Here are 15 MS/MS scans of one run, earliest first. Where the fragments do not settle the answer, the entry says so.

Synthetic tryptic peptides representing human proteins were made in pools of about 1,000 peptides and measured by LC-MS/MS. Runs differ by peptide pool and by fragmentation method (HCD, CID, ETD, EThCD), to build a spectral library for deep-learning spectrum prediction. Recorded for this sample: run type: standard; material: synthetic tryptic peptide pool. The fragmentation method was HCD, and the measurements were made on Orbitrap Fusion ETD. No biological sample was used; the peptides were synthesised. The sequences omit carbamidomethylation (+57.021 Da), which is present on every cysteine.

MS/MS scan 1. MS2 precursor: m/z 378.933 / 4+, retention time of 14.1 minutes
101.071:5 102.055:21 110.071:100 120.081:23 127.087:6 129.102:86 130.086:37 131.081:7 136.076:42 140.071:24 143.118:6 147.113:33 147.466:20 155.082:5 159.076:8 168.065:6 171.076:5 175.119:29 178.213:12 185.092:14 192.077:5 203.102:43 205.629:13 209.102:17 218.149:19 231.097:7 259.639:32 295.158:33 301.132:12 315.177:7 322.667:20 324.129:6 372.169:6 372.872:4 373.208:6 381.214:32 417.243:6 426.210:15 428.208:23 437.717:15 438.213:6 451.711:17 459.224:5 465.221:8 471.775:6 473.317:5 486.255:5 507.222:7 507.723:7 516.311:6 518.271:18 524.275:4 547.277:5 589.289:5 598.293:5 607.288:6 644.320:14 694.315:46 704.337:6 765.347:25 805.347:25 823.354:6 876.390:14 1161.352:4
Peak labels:
  110.071 immonium H
  129.102 y1-H2O+
  203.102 a2+
  136.076 immonium Y
  130.086 y1-NH3+
  147.113 y1+
  295.158 y5++
  381.214 y3+
  259.639 y4++
  428.208 y11+++
  102.055 immonium E
  218.149 y2+
  518.271 y4+
  209.102 internal AH
  301.132 internal HY
  159.076 internal SA
  315.177 internal SAR
  231.097 b2+
  131.081 internal SA-CO
  372.169 internal AHY
  324.129 internal DAH
  704.337 y6+
  598.293 y10++
Peptide candidates:
1. TESARYTDAHYAK (almost certain)
Calculated monoisotopic mass: 1511.7005 Da; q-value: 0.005; Stretches of unproven order: T1-E2, A4-T7

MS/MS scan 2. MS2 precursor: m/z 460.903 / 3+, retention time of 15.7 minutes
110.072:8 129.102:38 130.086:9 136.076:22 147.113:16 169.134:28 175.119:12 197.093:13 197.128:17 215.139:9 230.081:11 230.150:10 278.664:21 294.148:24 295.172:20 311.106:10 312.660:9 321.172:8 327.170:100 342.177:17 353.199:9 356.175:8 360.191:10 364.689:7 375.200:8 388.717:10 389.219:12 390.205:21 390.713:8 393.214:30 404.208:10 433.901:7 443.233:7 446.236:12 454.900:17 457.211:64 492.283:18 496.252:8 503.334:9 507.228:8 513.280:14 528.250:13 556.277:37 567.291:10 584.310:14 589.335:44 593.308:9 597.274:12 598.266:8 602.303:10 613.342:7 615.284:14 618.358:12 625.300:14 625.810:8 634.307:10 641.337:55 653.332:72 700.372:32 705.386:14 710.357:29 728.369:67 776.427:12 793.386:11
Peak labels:
  327.170 y5++
  653.332 y5+
  728.369 b7+
  457.211 y3+
  641.337 b6+
  589.335 y5-CH4SO+
  129.102 y1-H2O+
  556.277 y4+
  700.372 a7+
  393.214 y3-CH4SO+
  710.357 b7-H2O+
  169.134 internal PV-CO
  294.148 y2+
  136.076 immonium Y
  295.172 y5-CH4SO++
  492.283 y4-CH4SO+
  454.900 p-H2O+++
  197.128 internal PV
  147.113 y1+
  513.280 b4+
  625.300 y11-H2O++
  584.310 b5+
  567.291 b5-NH3+
  311.106 internal YM(+15.99)
  634.307 y11++
  360.191 internal PVY
  230.150 y2-CH4SO+
  404.208 b8-H2O++
  602.303 y11-CH4SO++
  215.139 a2+
  130.086 y1-NH3+
  312.660 b6-NH3++
  356.175 b7-NH3++
  321.172 b6++
  496.252 b4-NH3+
  625.810 y11-H2O++ M+1
  507.228 internal PVYM(+15.99)
  613.342 a6+
  364.689 b7++
Peptide candidates:
1. LERNAGSPVYM(+15.99)K (almost certain)
Calculated monoisotopic mass: 1379.6867 Da; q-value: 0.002; Stretches of unproven order: E2-N4

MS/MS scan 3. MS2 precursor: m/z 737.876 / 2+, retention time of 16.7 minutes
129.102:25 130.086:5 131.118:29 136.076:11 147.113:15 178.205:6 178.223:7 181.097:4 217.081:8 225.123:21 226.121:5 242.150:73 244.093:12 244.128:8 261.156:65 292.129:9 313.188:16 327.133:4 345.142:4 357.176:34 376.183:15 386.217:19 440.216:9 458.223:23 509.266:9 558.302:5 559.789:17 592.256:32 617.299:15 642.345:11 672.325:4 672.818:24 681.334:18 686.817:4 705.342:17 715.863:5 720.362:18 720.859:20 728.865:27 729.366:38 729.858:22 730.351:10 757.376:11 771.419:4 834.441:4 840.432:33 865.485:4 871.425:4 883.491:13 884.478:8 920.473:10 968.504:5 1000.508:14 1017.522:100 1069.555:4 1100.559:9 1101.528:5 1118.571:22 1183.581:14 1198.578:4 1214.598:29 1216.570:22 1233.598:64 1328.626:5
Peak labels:
  1017.522 y9+
  242.150 b2+
  261.156 y2+
  1233.598 y11+
  729.366 p-NH3++
  357.176 b3+
  592.256 y5+
  1214.598 b11+
  728.865 p-H2O++
  129.102 y1-H2O+
  672.818 y12-NH3++
  458.223 b4+
  1118.571 y10+
  729.858 p-NH3++ M+1
  1216.570 y11-NH3+
  225.123 b2-NH3+
  681.334 y12++
  559.789 y10++
  705.342 y6+
  313.188 internal PSK
  617.299 y11++
  147.113 y1+
  376.183 y3+
  883.491 b8+
  244.093 internal QD
  642.345 internal PSKISE
  730.351 p-NH3++ M+2
  920.473 y8+
  509.266 y9++
  1100.559 y10-H2O+
  440.216 b4-H2O+
  244.128 y2-NH3+
  217.081 internal DT
  130.086 y1-NH3+
  1328.626 b12+
  345.142 internal QDT
  327.133 internal QDT-H2O
  672.325 y12-H2O++
  865.485 b8-H2O+
Peptide candidates:
1. LQDTPSKISEDNK (almost certain)
Calculated monoisotopic mass: 1473.7311 Da; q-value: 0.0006; Stretches of unproven order: S6-K7, S9-E10

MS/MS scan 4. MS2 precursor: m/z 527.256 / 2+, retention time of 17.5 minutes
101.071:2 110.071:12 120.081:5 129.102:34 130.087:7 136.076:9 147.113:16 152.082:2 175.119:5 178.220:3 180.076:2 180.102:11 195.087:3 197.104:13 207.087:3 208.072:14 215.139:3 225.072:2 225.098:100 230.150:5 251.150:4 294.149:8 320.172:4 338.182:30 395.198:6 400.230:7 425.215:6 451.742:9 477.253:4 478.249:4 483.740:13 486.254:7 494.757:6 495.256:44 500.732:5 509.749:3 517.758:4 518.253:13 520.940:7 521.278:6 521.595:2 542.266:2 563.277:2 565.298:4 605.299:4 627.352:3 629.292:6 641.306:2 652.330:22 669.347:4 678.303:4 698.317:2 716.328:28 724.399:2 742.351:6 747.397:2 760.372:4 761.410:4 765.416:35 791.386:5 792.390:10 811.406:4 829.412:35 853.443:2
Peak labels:
  225.098 b2+
  495.256 p-CH4SO++
  829.412 y7+
  765.416 y7-CH4SO+
  129.102 y1-H2O+
  338.182 b3+
  716.328 y6+
  652.330 y6-CH4SO+
  147.113 y1+
  197.104 a2+
  518.253 p-H2O++
  483.740 y8++
  110.071 immonium H
  451.742 y8-CH4SO++
  294.149 y2+
  130.087 y1-NH3+
  629.292 y5+
  742.351 b7-H2O+
  395.198 y3+
  425.215 b4+
  230.150 y2-CH4SO+
  120.081 immonium F
  320.172 b3-H2O+
  811.406 y7-H2O+
  565.298 y5-CH4SO+
  251.150 internal HL
  207.087 b2-H2O+
  641.306 b6-H2O+
  698.317 y6-H2O+
  542.266 y4+
Peptide candidates:
1. SHLSSFTM(+15.99)K (almost certain)
Calculated monoisotopic mass: 1052.4961 Da; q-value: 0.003; Stretches of unproven order: none

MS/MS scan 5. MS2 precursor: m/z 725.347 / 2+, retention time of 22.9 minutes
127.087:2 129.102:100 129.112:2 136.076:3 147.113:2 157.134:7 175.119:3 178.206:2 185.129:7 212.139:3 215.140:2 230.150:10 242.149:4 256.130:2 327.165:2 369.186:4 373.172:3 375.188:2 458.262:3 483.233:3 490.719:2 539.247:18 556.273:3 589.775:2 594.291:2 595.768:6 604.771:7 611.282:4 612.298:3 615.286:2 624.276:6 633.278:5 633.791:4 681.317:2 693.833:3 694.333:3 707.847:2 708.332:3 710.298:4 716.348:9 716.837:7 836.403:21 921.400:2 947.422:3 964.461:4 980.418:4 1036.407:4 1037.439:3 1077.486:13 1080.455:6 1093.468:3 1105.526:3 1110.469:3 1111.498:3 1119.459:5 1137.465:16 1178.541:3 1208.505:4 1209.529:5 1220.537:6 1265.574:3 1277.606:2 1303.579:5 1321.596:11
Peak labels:
  129.102 y1-H2O+
  230.150 y2+
  716.348 p-H2O++
  185.129 b2+
  716.837 p-NH3++
  604.771 y11++
  157.134 a2+
  624.276 y12-H2O++
  595.768 y11-H2O++
  1220.537 b12+
  633.278 y12++
  1303.579 b13+
  1209.529 y11+ M+1
  242.149 b3+
  1208.505 y11+
  710.298 y6+
  1265.574 y12+
  1093.468 y10-H2O+
  1105.526 b11+
  212.139 y2-H2O+
  1037.439 y9-NH3+
  136.076 immonium Y
  612.298 b7+
  1111.498 y10+
  327.165 y3-H2O+
  147.113 y1+
  594.291 b7-H2O+
Peptide candidates:
1. LAGPGSEKYSDDT(-18.01)K (highly likely)
Calculated monoisotopic mass: 1448.6783 Da; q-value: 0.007; Stretches of unproven order: L1-A2, G5-E7, Y9-D11

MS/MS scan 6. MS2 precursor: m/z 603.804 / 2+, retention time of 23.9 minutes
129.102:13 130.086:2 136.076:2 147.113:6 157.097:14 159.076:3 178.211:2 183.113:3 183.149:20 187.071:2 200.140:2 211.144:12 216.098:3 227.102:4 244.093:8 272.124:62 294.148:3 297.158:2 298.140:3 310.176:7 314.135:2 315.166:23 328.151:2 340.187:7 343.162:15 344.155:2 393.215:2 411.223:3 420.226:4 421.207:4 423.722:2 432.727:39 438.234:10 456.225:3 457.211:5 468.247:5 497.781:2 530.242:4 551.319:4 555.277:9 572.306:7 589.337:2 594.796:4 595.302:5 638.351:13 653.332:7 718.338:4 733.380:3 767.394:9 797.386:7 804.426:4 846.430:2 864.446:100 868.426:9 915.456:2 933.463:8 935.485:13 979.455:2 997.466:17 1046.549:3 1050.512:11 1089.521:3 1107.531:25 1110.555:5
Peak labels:
  864.446 y7+
  272.124 b3+
  432.727 y7++
  1107.531 y10+
  315.166 a4+
  343.162 b4+
  157.097 b2+
  935.485 y8+
  129.102 a2+
  638.351 y5+
  1050.512 y9+
  438.234 y3+
  767.394 y6+
  555.277 internal PESIQ
  244.093 internal GDA
  310.176 y2+
  147.113 y1+
  468.247 y8++
  595.302 p-H2O++ M+1
  594.796 p-H2O++
  421.207 y3-NH3+
  227.102 internal PE
  420.226 y3-H2O+
  551.319 y4+
  718.338 internal PESIQY
  298.140 internal APE
  159.076 internal DA-CO
  1089.521 y10-H2O+
  314.135 internal PES
  130.086 y1-NH3+
  423.722 y7-H2O++
  846.430 y7-H2O+
  136.076 immonium Y
  187.071 internal DA
Peptide candidates:
1. VGDAPESIQYK (almost certain)
Calculated monoisotopic mass: 1205.5928 Da; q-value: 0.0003; Stretches of unproven order: none

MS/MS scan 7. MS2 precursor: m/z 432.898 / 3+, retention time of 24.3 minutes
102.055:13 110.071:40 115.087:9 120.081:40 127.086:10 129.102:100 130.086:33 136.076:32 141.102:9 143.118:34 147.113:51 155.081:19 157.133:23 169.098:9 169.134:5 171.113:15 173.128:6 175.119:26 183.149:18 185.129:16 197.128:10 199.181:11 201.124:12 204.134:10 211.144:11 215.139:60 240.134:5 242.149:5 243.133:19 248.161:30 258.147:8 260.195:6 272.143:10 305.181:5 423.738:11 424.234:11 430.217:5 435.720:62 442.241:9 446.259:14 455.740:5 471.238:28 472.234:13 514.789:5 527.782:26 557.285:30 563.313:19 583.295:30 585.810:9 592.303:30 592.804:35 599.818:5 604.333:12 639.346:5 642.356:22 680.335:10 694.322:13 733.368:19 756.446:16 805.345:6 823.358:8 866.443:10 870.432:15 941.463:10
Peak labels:
  175.119 y1+
  102.055 a1+
  866.443 b8+
Peptide candidates:
1. EQGKTQPPSAPR at M+1 (about even)
2. IENIYAEGFIK (less likely)
The fragments do not clearly separate these candidates.

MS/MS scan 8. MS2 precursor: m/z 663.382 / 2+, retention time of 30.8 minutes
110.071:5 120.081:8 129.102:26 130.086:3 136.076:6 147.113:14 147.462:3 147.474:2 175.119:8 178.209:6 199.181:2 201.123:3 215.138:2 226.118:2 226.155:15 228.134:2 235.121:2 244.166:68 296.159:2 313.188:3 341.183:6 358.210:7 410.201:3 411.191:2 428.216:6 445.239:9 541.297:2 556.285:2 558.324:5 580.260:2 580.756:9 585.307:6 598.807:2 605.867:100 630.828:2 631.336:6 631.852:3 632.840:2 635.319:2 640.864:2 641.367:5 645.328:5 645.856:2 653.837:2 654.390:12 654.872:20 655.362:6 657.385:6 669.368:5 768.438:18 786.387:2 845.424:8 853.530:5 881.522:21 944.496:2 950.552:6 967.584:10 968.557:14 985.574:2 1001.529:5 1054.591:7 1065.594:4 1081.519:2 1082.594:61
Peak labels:
  605.867 y11++
  244.166 y2+
  1082.594 b10+
  129.102 y1-H2O+
  881.522 b8+
  654.872 p-NH3++
  768.438 b7+
  226.155 y2-H2O+
  968.557 b9+
  147.113 y1+
  445.239 y4+
  1054.591 a10+
  358.210 y3+
  341.183 y3-NH3+
  428.216 y4-NH3+
  641.367 a6+
  558.324 y5+
  853.530 a8+
  669.368 b6+
  130.086 y1-NH3+
  201.123 internal LS
  541.297 y5-NH3+
  556.285 b5+
  228.134 internal NI
Peptide candidates:
1. DGIRNIVLSNPK (almost certain)
Calculated monoisotopic mass: 1324.7463 Da; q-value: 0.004; Stretches of unproven order: G2-N5

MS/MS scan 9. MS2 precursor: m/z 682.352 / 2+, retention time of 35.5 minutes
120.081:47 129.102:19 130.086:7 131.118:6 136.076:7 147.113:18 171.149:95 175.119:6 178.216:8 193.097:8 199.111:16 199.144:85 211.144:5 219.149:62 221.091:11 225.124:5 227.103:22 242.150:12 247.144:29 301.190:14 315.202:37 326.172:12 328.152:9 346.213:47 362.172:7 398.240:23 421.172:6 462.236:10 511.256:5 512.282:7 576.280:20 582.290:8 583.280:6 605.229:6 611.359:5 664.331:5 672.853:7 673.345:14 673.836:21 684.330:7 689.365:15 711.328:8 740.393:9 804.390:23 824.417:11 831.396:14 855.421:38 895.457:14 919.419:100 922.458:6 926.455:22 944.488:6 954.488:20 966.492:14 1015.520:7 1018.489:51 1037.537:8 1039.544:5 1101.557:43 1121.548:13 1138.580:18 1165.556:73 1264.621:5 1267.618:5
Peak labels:
  919.419 y8+
  171.149 a2+
  199.144 b2+
  1165.556 y10+
  219.149 internal VF-CO
  1018.489 y9+
  120.081 immonium F
  346.213 b3+
  1101.557 y10-CH4SO+
  855.421 y8-CH4SO+
  315.202 y3+
  247.144 internal VF
  804.390 y7+
  398.240 y4-CH4SO+
  673.836 p-NH3++
  576.280 y5+
  954.488 y9-CH4SO+
  129.102 y1-H2O+
  147.113 y1+
  689.365 y6+
  673.345 p-H2O++
  462.236 y4+
  740.393 y7-CH4SO+
  512.282 y5-CH4SO+
  130.086 y1-NH3+
  362.172 internal FVD
  583.280 y10++
  1264.621 y11+
Peptide candidates:
1. VVFVDDLNM(+15.99)PAK (almost certain)
Calculated monoisotopic mass: 1362.6853 Da; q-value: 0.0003; Stretches of unproven order: P10-A11

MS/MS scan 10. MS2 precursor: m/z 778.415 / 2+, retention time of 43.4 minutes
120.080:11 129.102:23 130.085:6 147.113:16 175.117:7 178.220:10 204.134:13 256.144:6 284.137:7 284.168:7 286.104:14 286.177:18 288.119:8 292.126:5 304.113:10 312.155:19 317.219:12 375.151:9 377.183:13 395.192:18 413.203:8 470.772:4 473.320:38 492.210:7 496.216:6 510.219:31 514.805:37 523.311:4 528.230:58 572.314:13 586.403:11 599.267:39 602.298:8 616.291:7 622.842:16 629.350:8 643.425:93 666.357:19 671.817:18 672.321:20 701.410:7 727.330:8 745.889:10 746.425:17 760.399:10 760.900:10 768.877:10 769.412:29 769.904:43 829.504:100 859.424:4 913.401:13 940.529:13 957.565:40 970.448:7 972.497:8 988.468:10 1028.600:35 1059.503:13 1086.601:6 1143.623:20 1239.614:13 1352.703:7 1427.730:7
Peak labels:
  829.504 y7+
  643.425 y6+
  528.230 b5+
  769.904 p-NH3++
  957.565 y8+
  599.267 b6+
  473.320 y4+
  514.805 y9++
  1028.600 y9+
  510.219 b5-H2O+
  769.412 p-H2O++
  129.102 y1-H2O+
  1143.623 y10+
  312.155 b3+
  666.357 y12++
  395.192 b4-H2O+
  622.842 y11++
  147.113 y1+
  286.104 internal STD-H2O
  940.529 y8-NH3+
  1239.614 b11+
  572.314 y10++
  913.401 b8+
  204.134 y2+
  317.219 y3+
  586.403 y5+
  304.113 internal STD
  375.151 internal STDA
  413.203 b4+
  727.330 b7+
  288.119 internal TDA
  1352.703 b12+
  130.085 y1-NH3+
  470.772 y8-NH3++
Peptide candidates:
1. E(-18.01)LSTDAQWGIRLGK (highly likely)
Calculated monoisotopic mass: 1554.8154 Da; Stretches of unproven order: E1-L2

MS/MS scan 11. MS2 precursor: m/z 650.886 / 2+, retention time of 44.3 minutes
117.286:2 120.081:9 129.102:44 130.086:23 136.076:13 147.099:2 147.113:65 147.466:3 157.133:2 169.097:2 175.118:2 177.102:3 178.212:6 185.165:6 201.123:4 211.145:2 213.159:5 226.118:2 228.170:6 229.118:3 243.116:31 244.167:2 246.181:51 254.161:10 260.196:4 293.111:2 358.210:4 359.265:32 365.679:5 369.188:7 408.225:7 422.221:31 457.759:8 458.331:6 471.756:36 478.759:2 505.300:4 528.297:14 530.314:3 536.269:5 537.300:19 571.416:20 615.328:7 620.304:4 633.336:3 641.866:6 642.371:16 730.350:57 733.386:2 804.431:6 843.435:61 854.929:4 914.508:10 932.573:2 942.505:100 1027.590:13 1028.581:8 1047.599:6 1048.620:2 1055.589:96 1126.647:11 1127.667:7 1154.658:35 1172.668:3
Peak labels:
  942.505 b8+
  1055.589 b9+
  147.113 y1+
  843.435 b7+
  730.350 b6+
  246.181 y2+
  129.102 y1-H2O+
  471.756 b8++
  1154.658 b10+
  359.265 y3+
  422.221 b7++
  130.086 y1-NH3+
  571.416 y5+
  642.371 p-NH3++
  528.297 b9++
  1027.590 a9+
  1126.647 a10+
  914.508 a8+
  254.161 b2+
  120.081 immonium F
  1028.581 a9+ M+1
  1127.667 a10+ M+1
  615.328 b5+
  369.188 b3+
  185.165 internal LV-CO
  1047.599 y9+
  458.331 y4+
  228.170 y2-H2O+
  365.679 b6++
  213.159 internal LV
  201.123 internal DL-CO
  229.118 internal DL
  1048.620 y9+ M+1
  932.573 y8+
Peptide candidates:
1. PRDFVDLVLVK (almost certain)
Calculated monoisotopic mass: 1299.7551 Da; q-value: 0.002; Stretches of unproven order: P1-R2, F4-V5

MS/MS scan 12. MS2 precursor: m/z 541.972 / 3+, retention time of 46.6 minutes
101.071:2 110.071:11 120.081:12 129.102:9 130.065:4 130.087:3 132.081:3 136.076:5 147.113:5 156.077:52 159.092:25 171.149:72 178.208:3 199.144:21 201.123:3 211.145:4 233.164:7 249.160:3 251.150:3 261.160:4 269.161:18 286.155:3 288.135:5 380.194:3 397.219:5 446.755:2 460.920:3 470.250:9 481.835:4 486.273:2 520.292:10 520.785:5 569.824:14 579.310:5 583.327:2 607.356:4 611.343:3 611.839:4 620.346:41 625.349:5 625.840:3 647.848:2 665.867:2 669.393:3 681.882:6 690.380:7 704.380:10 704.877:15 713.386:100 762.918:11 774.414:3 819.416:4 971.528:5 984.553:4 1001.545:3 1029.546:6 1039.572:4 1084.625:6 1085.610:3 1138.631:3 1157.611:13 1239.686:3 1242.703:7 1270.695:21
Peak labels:
  713.386 y11++
  171.149 a2+
  156.077 y1+
  620.346 y10++
  159.092 immonium W
  199.144 b2+
  269.161 y2+
  704.877 y11-NH3++
  569.824 y9++
  120.081 immonium F
  110.071 immonium H
  762.918 y12++
  704.380 y11-H2O++
  520.292 y8++
  520.785 y8++ M+1
  397.219 y3+
  288.135 internal WT
  611.839 y10-NH3++
  607.356 y5+
  1039.572 y8+
  211.145 internal PI
  380.194 y3-NH3+
  1138.631 y9+
  201.123 internal TV
  286.155 internal VW
  251.150 y2-H2O+
  1239.686 y10+
  611.343 y10-H2O++
  486.273 b4+
  446.755 y7++
  101.071 immonium Q
Peptide candidates:
1. VVWTVFREPIQLH (almost certain)
Calculated monoisotopic mass: 1622.8933 Da; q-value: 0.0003; Stretches of unproven order: R7-E8, P9-I10

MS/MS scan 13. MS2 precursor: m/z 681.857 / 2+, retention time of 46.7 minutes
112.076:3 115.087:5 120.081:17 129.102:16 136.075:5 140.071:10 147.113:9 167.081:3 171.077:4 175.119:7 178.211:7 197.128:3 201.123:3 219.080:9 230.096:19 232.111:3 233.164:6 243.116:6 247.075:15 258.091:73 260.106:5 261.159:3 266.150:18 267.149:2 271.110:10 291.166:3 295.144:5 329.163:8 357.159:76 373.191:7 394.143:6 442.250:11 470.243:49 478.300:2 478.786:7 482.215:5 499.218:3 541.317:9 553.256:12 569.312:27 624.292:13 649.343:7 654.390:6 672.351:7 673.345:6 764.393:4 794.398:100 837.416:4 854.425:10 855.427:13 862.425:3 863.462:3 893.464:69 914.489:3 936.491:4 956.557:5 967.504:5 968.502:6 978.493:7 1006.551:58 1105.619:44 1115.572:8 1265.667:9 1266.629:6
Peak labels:
  794.398 y7+
  357.159 b3+
  258.091 b2+
  893.464 y8+
  1006.551 y9+
  470.243 b4+
  1105.619 y10+
  569.312 b5+
  230.096 a2+
  120.081 immonium F
  624.292 y5+
  553.256 y4+
  442.250 a4+
  541.317 a5+
  329.163 a3+
  175.119 y1+
  373.191 internal CVL
  673.345 p-NH3++
  260.106 internal CV
  482.215 y3+
  232.111 internal CV-CO
Peptide candidates:
1. PCVLVLGAAFCR (almost certain)
Calculated monoisotopic mass: 1361.6948 Da; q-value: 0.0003; Stretches of unproven order: P1-C2, L6-G7, F10-C11

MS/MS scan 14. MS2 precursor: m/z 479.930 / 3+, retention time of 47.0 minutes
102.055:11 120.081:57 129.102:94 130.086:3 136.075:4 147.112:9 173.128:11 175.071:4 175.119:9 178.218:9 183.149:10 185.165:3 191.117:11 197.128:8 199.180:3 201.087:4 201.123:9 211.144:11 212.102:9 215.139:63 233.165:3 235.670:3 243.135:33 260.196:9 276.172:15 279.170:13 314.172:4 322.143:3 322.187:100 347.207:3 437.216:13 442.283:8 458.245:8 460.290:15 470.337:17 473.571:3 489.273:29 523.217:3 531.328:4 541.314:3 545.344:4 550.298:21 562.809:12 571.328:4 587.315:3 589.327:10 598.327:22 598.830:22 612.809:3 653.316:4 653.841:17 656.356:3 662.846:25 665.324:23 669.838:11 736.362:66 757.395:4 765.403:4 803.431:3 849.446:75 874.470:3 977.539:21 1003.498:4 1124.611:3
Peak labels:
  322.187 y2+
  849.446 y7+
  736.362 y6+
  215.139 a2+
  120.081 immonium F
  243.135 b2+
  489.273 y8++
  662.846 y11++
  665.324 y5+
  598.830 y10++ M+1
  598.327 y10++
  550.298 y4+
  977.539 y8+
  653.841 y11-H2O++
  276.172 internal FK
  460.290 internal AFKL
  437.216 y3+
  562.809 y9++
  102.055 immonium E
  589.327 b5+
  175.119 y1+
  314.172 b3+
  571.328 b5-H2O+
  201.087 internal EA
  347.207 internal AFK
  1124.611 y9+
Peptide candidates:
1. LEAFKLADLDFR (almost certain)
Calculated monoisotopic mass: 1436.7664 Da; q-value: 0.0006; Stretches of unproven order: none

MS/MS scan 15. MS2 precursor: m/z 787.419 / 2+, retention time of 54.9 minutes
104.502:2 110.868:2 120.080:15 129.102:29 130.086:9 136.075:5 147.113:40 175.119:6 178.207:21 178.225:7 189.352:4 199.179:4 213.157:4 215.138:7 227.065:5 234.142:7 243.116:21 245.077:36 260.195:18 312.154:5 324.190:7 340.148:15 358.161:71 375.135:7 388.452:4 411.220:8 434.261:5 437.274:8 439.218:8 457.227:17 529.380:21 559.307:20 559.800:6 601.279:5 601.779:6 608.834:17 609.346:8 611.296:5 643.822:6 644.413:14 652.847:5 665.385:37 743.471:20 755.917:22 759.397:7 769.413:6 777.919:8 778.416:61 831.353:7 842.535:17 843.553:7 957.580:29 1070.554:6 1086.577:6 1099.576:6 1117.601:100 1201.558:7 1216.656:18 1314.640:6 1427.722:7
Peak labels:
  1117.601 y9+
  358.161 b3+
  778.416 p-H2O++
  147.113 y1+
  665.385 y11++
  245.077 b2+
  957.580 y8+
  129.102 y1-H2O+
  529.380 y4+
  743.471 y6+
  559.307 y9++
  260.195 y2+
  1216.656 y10+
  457.227 b4+
  842.535 y7+
  608.834 y10++
  340.148 b3-H2O+
  644.413 y5+
  130.086 y1-NH3+
  609.346 y10++ M+1
  439.218 b4-H2O+
  843.553 y7+ M+1
  1427.722 b12+
  375.135 internal VCD
  831.353 b7+
  1201.558 b10+
  601.779 b10++ M+1
  1314.640 b11+
  1099.576 y9-H2O+
  559.800 y9++ M+1
  601.279 b10++
  227.065 b2-H2O+
  213.157 internal LV
Peptide candidates:
1. EDLVCDVVDRILK (almost certain)
Calculated monoisotopic mass: 1572.8181 Da; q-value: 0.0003; Stretches of unproven order: E1-D2